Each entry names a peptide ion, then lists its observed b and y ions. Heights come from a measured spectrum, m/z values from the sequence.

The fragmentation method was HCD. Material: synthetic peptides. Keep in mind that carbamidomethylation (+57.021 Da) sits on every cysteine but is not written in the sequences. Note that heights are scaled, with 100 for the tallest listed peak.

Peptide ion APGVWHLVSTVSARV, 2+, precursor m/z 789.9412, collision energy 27
169.097 7 b2
226.119 11 b3
325.187 47 b4
432.257 16 y4
511.266 36 b5
534.812 31 y10 2+
574.317 7 b11 2+
627.851 50 y11 2+
632.373 15 y6
648.325 40 b6
677.385 9 y12 2+
705.896 83 y13 2+
719.405 56 y7
731.402 18 b14 2+
754.423 70 y14 2+
761.409 47 b7
818.473 74 y8
860.478 29 b8
931.557 72 y9
1068.616 100 y10
1254.695 56 y11
1410.785 13 y13

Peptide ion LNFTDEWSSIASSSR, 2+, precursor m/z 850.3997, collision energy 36
175.119 20 y1
228.134 85 b2
262.151 7 y2
349.183 11 y3
375.203 12 b3
436.215 22 y4
476.250 2 b4
507.252 43 y5
591.277 2 b5
620.336 16 y6
707.368 41 y7
720.320 1 b6
794.400 100 y8
906.399 1 b7
980.480 77 y9
1109.522 49 y10
1224.549 56 y11
1325.597 44 y12
1472.665 23 y13
1586.708 2 y14

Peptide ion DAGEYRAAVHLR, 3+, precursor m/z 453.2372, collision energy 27
175.119 2 y1
187.071 10 b2
213.135 3 y3 2+
244.093 2 b3
262.669 1 y4 2+
288.203 2 y2
298.187 1 y5 2+
333.706 1 y6 2+
373.135 1 b4
382.172 1 b7 2+
411.756 1 y7 2+
417.691 1 b8 2+
425.262 4 y3
467.225 1 b9 2+
493.288 16 y8 2+
524.330 2 y4
535.754 1 b10 2+
557.809 7 y9 2+
586.320 100 y10 2+
595.367 1 y5
621.839 6 y11 2+
666.405 1 y6
692.300 1 b6
763.337 1 b7
834.374 1 b8
933.442 1 b9

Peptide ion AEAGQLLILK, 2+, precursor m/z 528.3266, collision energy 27
147.113 27 y1
201.087 93 b2
260.197 19 y2
272.124 14 b3
329.146 3 b4
373.281 13 y3
428.287 8 y8 2+
457.204 2 b5
486.365 11 y4
492.808 3 y9 2+
570.288 5 b6
599.449 14 y5
683.372 5 b7
784.529 40 y7
796.456 4 b8
855.566 100 y8
984.609 3 y9

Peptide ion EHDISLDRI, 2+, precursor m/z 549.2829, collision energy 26
132.102 2 y1
267.109 51 b2
288.203 10 y2
382.136 24 b3
403.230 11 y3
483.736 19 b8 2+
484.762 39 y8 2+
495.220 11 b4
516.314 12 y4
582.252 2 b5
603.346 77 y5
716.430 34 y6
810.363 2 b7
831.457 100 y7

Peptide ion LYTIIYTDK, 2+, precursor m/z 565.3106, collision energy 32
147.113 8 y1
262.140 14 y2
277.155 50 b2
320.171 1 y5 2+
363.187 32 y3
376.713 2 y6 2+
378.202 21 b3
427.237 1 y7 2+
491.286 7 b4
508.769 1 y8 2+
526.251 45 y4
639.335 54 y5
752.419 26 y6
853.467 100 y7
983.508 1 b8
1016.530 17 y8

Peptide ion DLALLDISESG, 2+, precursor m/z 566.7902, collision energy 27
163.071 100 y2
229.118 57 b2
300.155 78 b3
379.146 7 y4
413.239 60 b4
526.324 25 b5
641.350 36 b6
720.341 7 y7
754.435 11 b7

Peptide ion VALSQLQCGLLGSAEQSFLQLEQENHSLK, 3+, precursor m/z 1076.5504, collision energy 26
147.113 3 y1
171.113 34 b2
284.197 28 b3
347.229 14 y3
371.229 13 b4
499.287 33 b5
598.331 12 y5
612.372 34 b6
669.854 5 y11 2+
727.373 13 y6
740.430 21 b7
743.388 5 y12 2+
786.904 5 y13 2+
855.432 25 y7
900.461 22 b8
915.455 13 y15 2+
950.974 13 y16 2+
957.482 6 b9
984.474 27 y8
994.490 14 y17 2+
1023.000 100 y18 2+
1070.566 30 b10
1079.542 69 y19 2+
1097.559 26 y9
1136.084 10 y20 2+
1164.595 70 y21 2+
1183.650 18 b11
1225.617 28 y10
1244.610 77 y22 2+
1308.640 43 y23 2+
1338.701 15 y11
1365.182 52 y24 2+
1429.211 12 y25 2+
1472.727 19 y26 2+
1572.802 7 y13

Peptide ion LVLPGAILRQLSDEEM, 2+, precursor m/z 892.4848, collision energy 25
150.058 3 y1
213.160 38 b2
279.101 5 y2
326.244 14 b3
408.144 2 y3
423.297 1 b4
480.318 1 b5
523.170 2 y4
551.355 4 b6
587.887 1 b11 2+
610.202 6 y5
631.403 1 b12 2+
664.439 3 b7
688.917 1 b13 2+
723.287 2 y6
729.867 100 y13 2+
753.438 4 b14 2+
777.523 1 b8
786.409 34 y14 2+
817.959 7 b15 2+
851.345 1 y7
933.624 3 b9
1007.446 4 y8
1061.683 2 b10
1120.530 5 y9
1174.767 10 b11
1233.614 4 y10
1261.799 3 b12
1304.651 2 y11
1361.673 3 y12
1376.826 3 b13
1458.726 27 y13
1505.869 3 b14
1571.810 3 y14